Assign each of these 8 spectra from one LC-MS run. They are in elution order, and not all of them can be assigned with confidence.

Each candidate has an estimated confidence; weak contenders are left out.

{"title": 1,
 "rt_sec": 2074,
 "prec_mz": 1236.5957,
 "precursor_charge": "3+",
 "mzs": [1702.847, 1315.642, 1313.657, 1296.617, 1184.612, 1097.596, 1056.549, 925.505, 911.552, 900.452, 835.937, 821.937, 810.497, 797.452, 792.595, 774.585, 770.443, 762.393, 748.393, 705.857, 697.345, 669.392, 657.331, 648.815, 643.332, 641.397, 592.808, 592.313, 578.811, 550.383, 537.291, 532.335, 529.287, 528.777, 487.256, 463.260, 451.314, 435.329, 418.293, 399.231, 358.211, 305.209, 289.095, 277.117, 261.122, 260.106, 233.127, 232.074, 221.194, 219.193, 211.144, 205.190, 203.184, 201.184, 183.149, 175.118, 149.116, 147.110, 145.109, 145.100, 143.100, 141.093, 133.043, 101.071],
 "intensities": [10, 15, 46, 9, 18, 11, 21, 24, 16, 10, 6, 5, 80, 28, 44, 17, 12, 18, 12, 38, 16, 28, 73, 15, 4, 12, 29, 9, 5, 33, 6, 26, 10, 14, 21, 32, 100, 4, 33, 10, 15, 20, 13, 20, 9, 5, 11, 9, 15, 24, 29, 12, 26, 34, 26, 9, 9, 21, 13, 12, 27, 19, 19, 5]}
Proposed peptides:
#1 [iTRAQ8plex]-INHQQMQEPLFEFSGAC[Carbamidomethyl]AGC[Carbamidomethyl]GETPYVK[iTRAQ8plex] via the M+1 peak, probability 99%
Ion assignments: 451.314: y1 +K[iTRAQ8plex] | 550.383: y2 +V | 810.497: y4 +PY | 911.552: y5 +T | 1097.596: y7 +GE | 418.293: b1 +[iTRAQ8plex]-I | 532.335: b2 +N | 669.392: b3 +H | 797.452: b4 +Q | 399.231: b4++ | 925.505: b5 +Q | 463.260: b5++ | 1056.549: b6 +M | 528.777: b6++ | 1184.612: b7 +Q | 592.808: b7++ | 1313.657: b8 +E | 657.331: b8++ | 705.857: b9++ +P | 762.393: b10++ +L | 835.937: b11++ +F | 900.452: b12++ +E | 1296.617: b8-NH3 | 648.815: b8-NH3++ | 697.345: b9-NH3++ | 641.397: a3 | 183.149: internal PL-CO | 211.144: internal PL | 232.074: internal AC[Carbamidomethyl] | 233.127: internal PY-CO | 260.106: internal QM | 261.122: internal PY | 277.117: internal FE | 289.095: internal GAC[Carbamidomethyl] | 358.211: internal PLF | 101.071: Imm-Q | 133.043: Imm-C(cam) | 305.209: whole tag

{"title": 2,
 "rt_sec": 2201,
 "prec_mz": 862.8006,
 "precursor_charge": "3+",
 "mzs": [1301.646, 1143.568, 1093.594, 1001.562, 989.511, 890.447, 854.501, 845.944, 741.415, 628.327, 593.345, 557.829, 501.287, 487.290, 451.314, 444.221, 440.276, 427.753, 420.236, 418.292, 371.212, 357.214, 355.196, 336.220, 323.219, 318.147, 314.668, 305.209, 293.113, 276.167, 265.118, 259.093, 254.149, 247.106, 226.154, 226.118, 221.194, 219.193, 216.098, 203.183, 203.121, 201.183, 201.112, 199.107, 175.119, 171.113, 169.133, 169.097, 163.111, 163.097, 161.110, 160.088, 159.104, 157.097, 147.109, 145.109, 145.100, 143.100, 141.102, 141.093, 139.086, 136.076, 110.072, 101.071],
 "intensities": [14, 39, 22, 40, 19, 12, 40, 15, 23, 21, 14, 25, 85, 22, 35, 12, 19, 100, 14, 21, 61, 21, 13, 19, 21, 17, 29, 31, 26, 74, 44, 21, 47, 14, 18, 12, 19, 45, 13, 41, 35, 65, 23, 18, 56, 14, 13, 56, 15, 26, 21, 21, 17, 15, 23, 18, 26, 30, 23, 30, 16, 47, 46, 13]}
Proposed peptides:
#1 [iTRAQ8plex]-HGEILFIAVGTPALPTGESDTR via the M+1 peak, probability 90%
Ion assignments: 175.119: y1 +R | 276.167: y2 +T | 1143.568: y11 | 1301.646: y13 +GT | 628.327: b3 +[iTRAQ8plex]-HGE | 314.668: b3++ | 741.415: b4 +I | 371.212: b4++ | 854.501: b5 +L | 427.753: b5++ | 1001.562: b6 +F | 501.287: b6++ | 557.829: b7++ +I | 593.345: b8++ +A | 355.196: internal VGTP | 110.072: Imm-H | 305.209: whole tag

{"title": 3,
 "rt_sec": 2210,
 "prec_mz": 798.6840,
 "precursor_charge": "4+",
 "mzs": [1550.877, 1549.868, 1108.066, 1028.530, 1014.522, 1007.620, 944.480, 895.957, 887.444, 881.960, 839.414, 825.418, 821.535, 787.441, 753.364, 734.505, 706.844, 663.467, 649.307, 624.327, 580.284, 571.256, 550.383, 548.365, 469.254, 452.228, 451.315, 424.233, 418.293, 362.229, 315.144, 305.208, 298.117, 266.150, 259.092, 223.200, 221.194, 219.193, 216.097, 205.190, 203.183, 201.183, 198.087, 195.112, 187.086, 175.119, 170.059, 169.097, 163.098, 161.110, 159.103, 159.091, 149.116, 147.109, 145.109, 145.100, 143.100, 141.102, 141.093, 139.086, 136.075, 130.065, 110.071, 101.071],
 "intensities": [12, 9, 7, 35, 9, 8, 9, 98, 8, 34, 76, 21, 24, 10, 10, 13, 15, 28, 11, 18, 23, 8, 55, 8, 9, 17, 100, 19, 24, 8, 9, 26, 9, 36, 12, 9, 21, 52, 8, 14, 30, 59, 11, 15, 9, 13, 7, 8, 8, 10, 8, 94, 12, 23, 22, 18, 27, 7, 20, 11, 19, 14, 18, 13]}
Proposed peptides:
#1 [iTRAQ8plex]-GFDEFQNNRPPAIPPAWQSALVK[iTRAQ8plex] via the M+1 peak, probability 95%
#2 [iTRAQ8plex]-GFDEFQNNRPPAIPPAWQ[Deamidated]SALVK[iTRAQ8plex], probability 5%
Ion assignments under the best match: 451.315: y1 +K[iTRAQ8plex] | 550.383: y2 +V | 663.467: y3 +L | 734.505: y4 +A | 821.535: y5 +S | 362.229: b1 +[iTRAQ8plex]-G | 624.327: b3 +FD | 753.364: b4 +E | 706.844: b9++ | 839.414: b12++ +PPA | 895.957: b13++ +I | 944.480: b14++ +P | 1028.530: b16++ +PA | 887.444: b13-NH3++ | 141.102: internal PA-CO | 169.097: internal PA | 195.112: internal PP | 198.087: internal QS-H2O | 216.097: internal QS | 266.150: internal PPA | 315.144: internal WQ | 452.228: internal PPAW | 580.284: internal PPAWQ | 101.071: Imm-Q | 159.091: Imm-W | 305.208: whole tag

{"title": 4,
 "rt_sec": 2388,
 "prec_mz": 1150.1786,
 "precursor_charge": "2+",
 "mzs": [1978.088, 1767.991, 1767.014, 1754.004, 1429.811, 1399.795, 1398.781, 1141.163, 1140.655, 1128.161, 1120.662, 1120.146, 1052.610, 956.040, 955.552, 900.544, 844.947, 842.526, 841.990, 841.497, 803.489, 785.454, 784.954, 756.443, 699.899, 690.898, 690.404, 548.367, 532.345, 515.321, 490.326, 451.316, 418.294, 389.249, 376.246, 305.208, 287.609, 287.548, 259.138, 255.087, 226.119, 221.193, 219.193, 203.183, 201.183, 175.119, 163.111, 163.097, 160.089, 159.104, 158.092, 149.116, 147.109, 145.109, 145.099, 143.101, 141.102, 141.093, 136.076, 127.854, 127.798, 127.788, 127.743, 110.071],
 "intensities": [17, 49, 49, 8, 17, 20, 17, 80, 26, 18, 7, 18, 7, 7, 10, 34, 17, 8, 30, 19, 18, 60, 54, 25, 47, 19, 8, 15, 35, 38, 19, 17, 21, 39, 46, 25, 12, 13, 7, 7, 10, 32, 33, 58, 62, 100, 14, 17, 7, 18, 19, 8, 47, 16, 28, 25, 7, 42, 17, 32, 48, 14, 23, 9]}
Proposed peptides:
#1 [iTRAQ8plex]-ARPQIAQLSELGLVELTR via the M+1 peak, probability 90%
Ion assignments: 175.119: y1 +R | 389.249: y3 +LT | 900.544: y8 | 1767.014: y16 | 376.246: b1 +[iTRAQ8plex]-A | 532.345: b2 +R | 1398.781: b10 | 699.899: b10++ | 756.443: b11++ +L | 784.954: b12++ +G | 841.497: b13++ +L | 955.552: b15++ +VE | 158.092: y1-NH3 | 259.138: y2-NH3 | 515.321: b2-NH3 | 1052.610: b7-NH3 | 690.898: b10-H2O++ | 1140.655: p-H2O++ | 1141.163: p-NH3++ | 226.119: internal PQ | 785.454: b12++ isotope | 1399.795: b10 isotope

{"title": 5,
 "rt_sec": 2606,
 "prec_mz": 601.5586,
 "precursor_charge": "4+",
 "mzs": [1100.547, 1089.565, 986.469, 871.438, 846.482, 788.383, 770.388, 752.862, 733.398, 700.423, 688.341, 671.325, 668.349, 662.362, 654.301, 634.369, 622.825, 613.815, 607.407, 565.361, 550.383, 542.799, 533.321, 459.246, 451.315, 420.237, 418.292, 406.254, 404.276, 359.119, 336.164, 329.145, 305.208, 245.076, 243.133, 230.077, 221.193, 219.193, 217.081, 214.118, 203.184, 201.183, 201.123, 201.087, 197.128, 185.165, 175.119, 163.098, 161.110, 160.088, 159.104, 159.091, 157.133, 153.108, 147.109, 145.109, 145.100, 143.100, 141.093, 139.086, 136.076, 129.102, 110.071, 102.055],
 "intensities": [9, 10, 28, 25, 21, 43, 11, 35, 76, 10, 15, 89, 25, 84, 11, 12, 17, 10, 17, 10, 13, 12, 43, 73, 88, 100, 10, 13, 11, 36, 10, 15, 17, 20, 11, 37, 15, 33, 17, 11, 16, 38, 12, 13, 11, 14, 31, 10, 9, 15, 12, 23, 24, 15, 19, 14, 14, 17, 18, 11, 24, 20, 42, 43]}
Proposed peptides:
#1 [iTRAQ8plex]-DLEAIVNDEIDTVPDHFR via the M+1 peak, probability 95%
Ion assignments: 175.119: y1 +R | 459.246: y3 +HF | 671.325: y5 +PD | 336.164: y5++ | 770.388: y6 +V | 871.438: y7 +T | 986.469: y8 +D | 420.237: b1 +[iTRAQ8plex]-D | 533.321: b2 +L | 662.362: b3 +E | 733.398: b4 +A | 846.482: b5 +I | 654.301: y5-NH3 | 634.369: a3 | 197.128: internal VP | 201.087: internal EA | 201.123: internal TV | 214.118: internal VN | 217.081: internal DT | 230.077: internal ND | 243.133: internal LE | 245.076: internal DE | 329.145: internal VND | 359.119: internal NDE | 102.055: Imm-E | 110.071: Imm-H | 305.208: whole tag

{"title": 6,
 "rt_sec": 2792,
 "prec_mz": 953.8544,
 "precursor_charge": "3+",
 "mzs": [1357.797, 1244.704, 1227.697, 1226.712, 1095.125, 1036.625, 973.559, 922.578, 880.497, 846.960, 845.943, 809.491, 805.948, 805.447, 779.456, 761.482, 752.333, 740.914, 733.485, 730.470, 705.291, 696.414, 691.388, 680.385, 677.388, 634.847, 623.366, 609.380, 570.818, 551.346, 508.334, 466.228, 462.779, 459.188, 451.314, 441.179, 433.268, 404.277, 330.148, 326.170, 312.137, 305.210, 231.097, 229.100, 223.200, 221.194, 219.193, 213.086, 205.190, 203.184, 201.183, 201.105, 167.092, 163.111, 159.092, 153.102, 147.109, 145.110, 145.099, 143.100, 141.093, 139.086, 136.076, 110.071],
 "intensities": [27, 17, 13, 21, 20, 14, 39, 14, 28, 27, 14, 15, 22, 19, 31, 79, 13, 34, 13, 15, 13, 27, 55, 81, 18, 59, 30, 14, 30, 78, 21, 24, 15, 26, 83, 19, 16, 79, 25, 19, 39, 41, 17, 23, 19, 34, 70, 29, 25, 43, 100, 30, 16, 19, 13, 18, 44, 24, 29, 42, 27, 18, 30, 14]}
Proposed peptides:
#1 [iTRAQ8plex]-VFPLPDLGTLPMTEYTVGGDK[iTRAQ8plex] via the M+1 peak, probability 99%
Ion assignments: 451.314: y1 +K[iTRAQ8plex] | 623.366: y3 +GD | 680.385: y4 +G | 779.456: y5 +V | 880.497: y6 +T | 404.277: b1 +[iTRAQ8plex]-V | 551.346: b2 +F | 761.482: b4 +PL | 973.559: b6 +PD | 1244.704: b9 +LGT | 1357.797: b10 +L | 1226.712: b9-H2O | 733.485: a4 | 312.137: internal PMT-H2O | 326.170: internal LPD | 330.148: internal PMT | 459.188: internal PMTE | 136.076: Imm-Y | 305.210: whole tag

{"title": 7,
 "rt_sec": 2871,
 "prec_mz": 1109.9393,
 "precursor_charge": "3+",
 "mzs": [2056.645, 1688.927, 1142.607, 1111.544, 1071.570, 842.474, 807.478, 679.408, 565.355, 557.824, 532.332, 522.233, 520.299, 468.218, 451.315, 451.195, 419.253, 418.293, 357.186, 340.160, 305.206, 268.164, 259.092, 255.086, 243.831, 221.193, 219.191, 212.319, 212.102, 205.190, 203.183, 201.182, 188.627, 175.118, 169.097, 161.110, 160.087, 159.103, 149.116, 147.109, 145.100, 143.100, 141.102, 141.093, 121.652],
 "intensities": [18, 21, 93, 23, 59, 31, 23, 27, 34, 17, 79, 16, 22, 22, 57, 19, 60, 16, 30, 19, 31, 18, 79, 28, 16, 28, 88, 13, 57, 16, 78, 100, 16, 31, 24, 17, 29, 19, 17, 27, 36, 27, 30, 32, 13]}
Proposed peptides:
#1 [iTRAQ8plex]-NIFYTGAAPNQQIEPAVTWLLENK[iTRAQ8plex] via the M+2 peak, probability 80%
#2 [iTRAQ8plex]-NIFYTGAAPN[Deamidated]QQIEPAVTWLLENK[iTRAQ8plex] via the M+1 peak, probability 5%
#3 something else, probability 15%
Ion assignments under the best match: 451.315: y1 +K[iTRAQ8plex] | 565.355: y2 +N | 807.478: y4 +LE | 419.253: b1 +[iTRAQ8plex]-N | 532.332: b2 +I | 679.408: b3 +F | 842.474: b4 +Y | 1071.570: b7 +TGA | 1142.607: b8 +A | 268.164: internal PAV | 340.160: internal PNQ | 468.218: internal PNQQ

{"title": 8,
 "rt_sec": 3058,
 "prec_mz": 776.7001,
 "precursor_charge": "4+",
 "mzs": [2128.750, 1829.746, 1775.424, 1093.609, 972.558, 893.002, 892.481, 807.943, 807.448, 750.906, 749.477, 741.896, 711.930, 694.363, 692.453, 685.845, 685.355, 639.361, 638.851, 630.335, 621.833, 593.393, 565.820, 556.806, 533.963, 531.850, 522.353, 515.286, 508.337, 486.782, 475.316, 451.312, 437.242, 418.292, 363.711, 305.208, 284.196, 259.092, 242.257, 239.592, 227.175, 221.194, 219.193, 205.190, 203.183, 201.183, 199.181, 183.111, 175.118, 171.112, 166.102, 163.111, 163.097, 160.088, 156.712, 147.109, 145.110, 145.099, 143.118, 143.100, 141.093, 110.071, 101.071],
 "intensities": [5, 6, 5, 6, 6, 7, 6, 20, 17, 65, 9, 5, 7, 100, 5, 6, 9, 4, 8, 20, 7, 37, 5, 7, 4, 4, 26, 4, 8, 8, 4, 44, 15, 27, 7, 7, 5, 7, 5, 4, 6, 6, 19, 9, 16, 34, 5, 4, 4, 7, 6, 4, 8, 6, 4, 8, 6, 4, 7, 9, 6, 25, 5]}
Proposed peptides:
#1 [iTRAQ8plex]-LGHNFVGTEQILLGLIGEGTGVAAK[iTRAQ8plex] via the M+1 peak, probability 99%
Ion assignments: 451.312: y1 +K[iTRAQ8plex] | 522.353: y2 +A | 593.393: y3 +A | 692.453: y4 +V | 749.477: y5 +G | 1093.609: y9 | 418.292: b1 +[iTRAQ8plex]-L | 475.316: b2 +G | 363.711: b4++ +HN | 437.242: b5++ +F | 972.558: b6 +V | 486.782: b6++ | 515.286: b7++ +G | 565.820: b8++ +T | 630.335: b9++ +E | 694.363: b10++ +Q | 750.906: b11++ +I | 807.448: b12++ +L | 556.806: b8-H2O++ | 621.833: b9-NH3++ | 685.355: b10-H2O++ | 685.845: b10-NH3++ | 741.896: b11-H2O++ | 143.118: internal LG-CO | 171.112: internal LG | 199.181: internal IL-CO | 227.175: internal IL | 284.196: internal LLG | 101.071: Imm-Q | 110.071: Imm-H | 305.208: whole tag | 807.943: b12++ isotope

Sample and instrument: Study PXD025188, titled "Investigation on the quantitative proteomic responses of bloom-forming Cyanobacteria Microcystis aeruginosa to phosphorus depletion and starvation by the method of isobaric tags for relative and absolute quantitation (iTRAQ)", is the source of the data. The analysed material came from Microcystis aeruginosa. Sample conditions: strain: FACHB-905; material: cells; medium: BG-11 with varied phosphorus; time: 7 days; mixed conditions: phosphorus 5.4 mg/L (2 replicates), 0.054 mg/L (3 replicates), 0 mg/L (3 replicates); fraction: SCX fraction 10. The digest was prepared with trypsin. Setup: Q Exactive HF, HCD.